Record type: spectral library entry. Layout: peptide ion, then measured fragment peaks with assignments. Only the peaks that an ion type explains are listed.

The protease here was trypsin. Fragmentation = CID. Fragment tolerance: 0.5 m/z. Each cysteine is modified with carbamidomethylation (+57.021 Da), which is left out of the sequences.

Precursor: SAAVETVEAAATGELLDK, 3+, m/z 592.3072
```text
262.04,197 = y2+
429.80,111 = b9++
458.13,106 = b5+
551.36,708 = b12++
674.30,456 = y6+
675.30,192 = y6+ iso1
757.59,563 = b16++
773.40,253 = y15++
775.40,196 = y7+
800.13,1000 = y16-H2O++
809.16,188 = y16++
846.38,121 = y8+
```
Match confidence: high, 99%